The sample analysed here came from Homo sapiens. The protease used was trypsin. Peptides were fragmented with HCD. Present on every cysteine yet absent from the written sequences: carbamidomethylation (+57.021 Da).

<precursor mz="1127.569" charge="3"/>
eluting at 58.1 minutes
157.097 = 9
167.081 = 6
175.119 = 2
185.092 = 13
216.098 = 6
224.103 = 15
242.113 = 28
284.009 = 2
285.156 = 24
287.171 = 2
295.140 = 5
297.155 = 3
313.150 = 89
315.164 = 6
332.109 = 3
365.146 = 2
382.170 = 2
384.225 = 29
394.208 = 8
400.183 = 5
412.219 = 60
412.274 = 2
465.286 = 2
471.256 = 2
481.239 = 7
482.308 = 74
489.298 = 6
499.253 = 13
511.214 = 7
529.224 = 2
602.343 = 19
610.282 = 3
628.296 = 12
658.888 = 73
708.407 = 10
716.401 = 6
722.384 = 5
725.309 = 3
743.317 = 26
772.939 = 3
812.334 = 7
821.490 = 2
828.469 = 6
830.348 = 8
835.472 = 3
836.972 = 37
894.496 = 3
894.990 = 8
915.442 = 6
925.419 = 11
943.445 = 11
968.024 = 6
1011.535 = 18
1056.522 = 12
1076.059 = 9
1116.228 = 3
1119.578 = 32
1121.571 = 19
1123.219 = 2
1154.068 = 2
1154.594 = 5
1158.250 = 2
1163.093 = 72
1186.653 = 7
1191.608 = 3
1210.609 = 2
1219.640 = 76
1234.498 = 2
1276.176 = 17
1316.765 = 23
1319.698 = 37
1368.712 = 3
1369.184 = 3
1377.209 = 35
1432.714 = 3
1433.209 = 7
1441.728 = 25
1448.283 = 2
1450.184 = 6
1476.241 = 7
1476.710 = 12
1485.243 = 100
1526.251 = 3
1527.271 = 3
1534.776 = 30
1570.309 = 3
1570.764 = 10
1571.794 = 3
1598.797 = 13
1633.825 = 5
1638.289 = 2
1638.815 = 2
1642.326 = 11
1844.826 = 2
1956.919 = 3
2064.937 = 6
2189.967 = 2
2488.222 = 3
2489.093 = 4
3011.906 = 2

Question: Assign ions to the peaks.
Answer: 175.119 is y(1) +R | 482.308 is y(4) +PPL | 708.407 is y(6) +PE | 821.490 is y(7) +L | 489.298 is y(8) 2+ +R | 602.343 is y(10) 2+ +PE | 1316.765 is y(11) +L | 658.888 is y(11) 2+ | 716.401 is y(12) 2+ +D | 772.939 is y(13) 2+ +L | 836.972 is y(14) 2+ +Q | 894.496 is y(15) 2+ +D | 968.024 is y(16) 2+ +F | 1011.535 is y(17) 2+ +S | 1076.059 is y(18) 2+ +E | 1119.578 is y(19) 2+ +S | 1163.093 is y(20) 2+ +S | 1219.640 is y(21) 2+ +L | 1276.176 is y(22) 2+ +I | 1319.698 is y(23) 2+ +S | 1377.209 is y(24) 2+ +D | 1441.728 is y(25) 2+ +E | 1485.243 is y(26) 2+ +S | 1534.776 is y(27) 2+ +V | 1570.309 is y(28) 2+ +A | 1598.797 is y(29) 2+ +G | 1642.326 is y(30) 2+ +S | 185.092 is b(2) +PS | 242.113 is b(3) +G | 313.150 is b(4) +A | 412.219 is b(5) +V | 499.253 is b(6) +S | 628.296 is b(7) +E | 743.317 is b(8) +D | 830.348 is b(9) +S | 943.445 is b(10) +I | 1056.522 is b(11) +L | 2064.937 is b(20) | 1450.184 is b(27) 2+ | 465.286 is y(4)-NH3 | 1186.653 is y(10)-NH3 | 828.469 is y(14)-NH3 2+ | 1432.714 is y(25)-H2O 2+ | 1433.209 is y(25)-NH3 2+ | 1476.241 is y(26)-H2O 2+ | 1476.710 is y(26)-NH3 2+ | 1526.251 is y(27)-NH3 2+ | 1633.825 is y(30)-NH3 2+ | 167.081 is b(2)-H2O | 224.103 is b(3)-H2O | 295.140 is b(4)-H2O | 394.208 is b(5)-H2O | 481.239 is b(6)-H2O | 610.282 is b(7)-H2O | 725.309 is b(8)-H2O | 812.334 is b(9)-H2O | 925.419 is b(10)-H2O | 157.097 is a(2) | 285.156 is a(4) | 384.225 is a(5) | 471.256 is a(6) | 915.442 is a(10) | 1121.571 is precursor-H2O 3+ | 216.098 is int(SGA) | 332.109 is int(SED) | 722.384 is int(PERLPE)

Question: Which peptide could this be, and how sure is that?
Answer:
#1 PSGAVSEDSILSSESFDQLDLPERLPEPPLR [99%]

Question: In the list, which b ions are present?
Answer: b2, b3, b4, b5, b6, b7, b8, b9, b10, b11, b20 and b27.